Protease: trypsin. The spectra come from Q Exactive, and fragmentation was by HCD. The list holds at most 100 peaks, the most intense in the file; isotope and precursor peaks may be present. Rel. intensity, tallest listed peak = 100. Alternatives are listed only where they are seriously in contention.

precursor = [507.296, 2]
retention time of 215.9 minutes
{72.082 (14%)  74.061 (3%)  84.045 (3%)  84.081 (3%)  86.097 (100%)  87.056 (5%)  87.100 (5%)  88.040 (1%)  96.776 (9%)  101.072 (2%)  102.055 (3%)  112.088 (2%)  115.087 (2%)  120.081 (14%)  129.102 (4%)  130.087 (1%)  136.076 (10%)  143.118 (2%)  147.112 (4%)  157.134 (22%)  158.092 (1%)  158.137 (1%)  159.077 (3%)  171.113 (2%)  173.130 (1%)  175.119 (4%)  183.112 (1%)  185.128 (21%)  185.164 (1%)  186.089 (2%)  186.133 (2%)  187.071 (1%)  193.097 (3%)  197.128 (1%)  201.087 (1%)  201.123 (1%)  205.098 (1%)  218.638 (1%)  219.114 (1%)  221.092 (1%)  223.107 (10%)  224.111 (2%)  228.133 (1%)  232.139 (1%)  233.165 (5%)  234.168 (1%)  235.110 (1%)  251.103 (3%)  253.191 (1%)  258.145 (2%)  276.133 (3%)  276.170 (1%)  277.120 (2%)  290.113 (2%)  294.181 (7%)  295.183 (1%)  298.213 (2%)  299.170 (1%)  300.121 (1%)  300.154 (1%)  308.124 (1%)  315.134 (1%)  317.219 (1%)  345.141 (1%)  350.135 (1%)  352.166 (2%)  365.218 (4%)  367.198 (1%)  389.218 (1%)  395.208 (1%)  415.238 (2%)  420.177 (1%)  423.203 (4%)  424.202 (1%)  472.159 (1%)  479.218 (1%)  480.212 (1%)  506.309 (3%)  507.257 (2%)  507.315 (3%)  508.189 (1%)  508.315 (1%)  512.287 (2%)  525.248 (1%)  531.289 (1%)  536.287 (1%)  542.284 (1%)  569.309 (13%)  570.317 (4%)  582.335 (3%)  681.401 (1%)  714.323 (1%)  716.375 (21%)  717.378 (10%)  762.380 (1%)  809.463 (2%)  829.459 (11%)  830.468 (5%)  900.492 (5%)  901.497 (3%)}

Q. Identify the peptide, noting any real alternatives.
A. {"LAIFGFAFK": "secure, 99%"}

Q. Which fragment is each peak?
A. 84.081 = Imm-K-NH3 | 86.097 = Imm-L/I | 87.100 = Imm-L/I isotope | 120.081 = Imm-F | 129.102 = y1-H2O | 130.087 = y1-NH3 | 147.112 = y1 | 157.134 = a2 | 158.137 = a2 isotope | 185.128 = b2 | 186.133 = b2 isotope | 205.098 = int FG | 219.114 = int FA | 276.133 = int GFA | 276.170 = y2-H2O | 294.181 = y2 | 295.183 = y2 isotope | 298.213 = b3 | 352.166 = int FGF | 365.218 = y3 | 389.218 = int AIFG | 415.238 = y7++ | 423.203 = int FGFA | 424.202 = int FGFA isotope | 512.287 = y4 | 569.309 = y5 | 570.317 = y5 isotope | 716.375 = y6 | 717.378 = y6 isotope | 829.459 = y7 | 830.468 = y7 isotope | 900.492 = y8 | 901.497 = y8 isotope

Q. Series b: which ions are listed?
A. b2 and b3.

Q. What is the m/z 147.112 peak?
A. The peak at m/z 147.112 comes from y1, that is, the last residue (K), charge 1+.

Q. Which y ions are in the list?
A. y1, y2, y3, y4, y5, y6, y7 and y8.